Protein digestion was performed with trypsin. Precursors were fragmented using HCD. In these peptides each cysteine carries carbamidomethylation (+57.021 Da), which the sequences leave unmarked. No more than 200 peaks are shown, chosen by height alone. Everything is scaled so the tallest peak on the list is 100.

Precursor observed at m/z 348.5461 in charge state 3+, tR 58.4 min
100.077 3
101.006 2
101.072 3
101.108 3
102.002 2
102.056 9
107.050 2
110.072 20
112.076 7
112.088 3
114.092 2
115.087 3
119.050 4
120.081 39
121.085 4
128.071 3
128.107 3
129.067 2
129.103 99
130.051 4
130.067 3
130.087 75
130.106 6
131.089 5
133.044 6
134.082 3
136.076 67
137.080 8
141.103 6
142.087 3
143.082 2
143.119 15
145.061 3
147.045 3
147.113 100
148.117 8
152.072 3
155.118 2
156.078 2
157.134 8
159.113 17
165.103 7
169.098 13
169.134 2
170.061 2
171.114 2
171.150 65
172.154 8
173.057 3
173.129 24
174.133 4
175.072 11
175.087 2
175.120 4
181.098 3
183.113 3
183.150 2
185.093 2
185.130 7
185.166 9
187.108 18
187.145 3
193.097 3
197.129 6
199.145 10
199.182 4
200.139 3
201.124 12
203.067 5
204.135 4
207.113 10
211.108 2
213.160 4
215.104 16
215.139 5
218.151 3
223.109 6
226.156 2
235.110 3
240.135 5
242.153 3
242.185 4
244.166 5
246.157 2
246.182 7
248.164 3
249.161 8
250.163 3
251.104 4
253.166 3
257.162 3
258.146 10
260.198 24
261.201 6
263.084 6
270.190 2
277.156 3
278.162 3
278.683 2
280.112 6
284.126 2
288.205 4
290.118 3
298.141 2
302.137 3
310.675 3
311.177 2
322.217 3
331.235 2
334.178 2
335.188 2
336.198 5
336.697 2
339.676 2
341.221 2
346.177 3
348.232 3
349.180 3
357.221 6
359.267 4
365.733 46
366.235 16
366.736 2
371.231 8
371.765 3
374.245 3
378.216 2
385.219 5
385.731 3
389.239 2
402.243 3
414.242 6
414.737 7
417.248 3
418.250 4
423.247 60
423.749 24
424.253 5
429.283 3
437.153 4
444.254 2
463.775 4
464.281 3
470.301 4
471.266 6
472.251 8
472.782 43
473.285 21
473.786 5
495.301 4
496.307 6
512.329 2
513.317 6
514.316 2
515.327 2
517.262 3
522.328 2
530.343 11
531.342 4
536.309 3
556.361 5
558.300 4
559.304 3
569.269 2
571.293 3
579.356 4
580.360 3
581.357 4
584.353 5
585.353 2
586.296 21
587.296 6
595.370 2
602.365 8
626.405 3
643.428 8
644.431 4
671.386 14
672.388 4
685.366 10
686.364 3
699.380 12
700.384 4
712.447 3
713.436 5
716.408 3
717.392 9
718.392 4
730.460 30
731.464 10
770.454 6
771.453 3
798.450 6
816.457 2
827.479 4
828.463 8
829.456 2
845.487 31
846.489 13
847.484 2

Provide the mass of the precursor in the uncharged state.
1042.616 Da, calculated as (m/z − 1.00728) × 3.

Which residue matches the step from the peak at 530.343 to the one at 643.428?
Observed 113.085, residue mass 113.084, matched to leucine or isoleucine (L/I).

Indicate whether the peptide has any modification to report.
No, none to report.

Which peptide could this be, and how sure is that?
VVDSIRNLK
Match confidence: 99%
Other possibilities: n/a

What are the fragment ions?
101.108 is imm(K) | 112.088 is imm(R-NH3) | 129.103 is y1-H2O+ | 130.087 is y1-NH3+ | 131.089 is y1-NH3+ isotope | 147.113 is y1+ | 148.117 is y1+ isotope | 171.150 is a2+ | 172.154 is a2+ isotope | 173.129 is internal-SI-CO | 174.133 is internal-SI-CO isotope | 175.072 is internal-DS-CO | 183.113 is internal-SI-H2O | 187.108 is internal-VD-CO | 199.145 is b2+ | 201.124 is internal-SI | 203.067 is internal-DS | 215.104 is internal-VD | 257.162 is y4-NH3++ | 260.198 is y2+ | 261.201 is y2+ isotope | 284.126 is internal-VDS-H2O | 302.137 is internal-VDS | 322.217 is y5++ | 357.221 is y6-NH3++ | 365.733 is y6++ | 366.235 is y6++ isotope | 366.736 is y6++ 2nd isotope | 374.245 is y3+ | 414.242 is y7-H2O++ | 414.737 is y7-NH3++ | 423.247 is y7++ | 423.749 is y7++ isotope | 424.253 is y7++ 2nd isotope | 463.775 is y8-H2O++ | 464.281 is y8-H2O++ isotope | 471.266 is internal-SIRN | 472.251 is internal-DSIR | 472.782 is y8++ | 473.285 is y8++ isotope | 473.786 is y8++ 2nd isotope | 512.329 is y4-H2O+ | 513.317 is y4-NH3+ | 514.316 is y4-NH3+ isotope | 530.343 is y4+ | 531.342 is y4+ isotope | 626.405 is y5-NH3+ | 643.428 is y5+ | 644.431 is y5+ isotope | 712.447 is y6-H2O+ | 713.436 is y6-NH3+ | 730.460 is y6+ | 731.464 is y6+ isotope | 827.479 is y7-H2O+ | 828.463 is y7-NH3+ | 845.487 is y7+ | 846.489 is y7+ isotope

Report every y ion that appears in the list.
y1, y2, y3, y4, y5, y6, y7 and y8.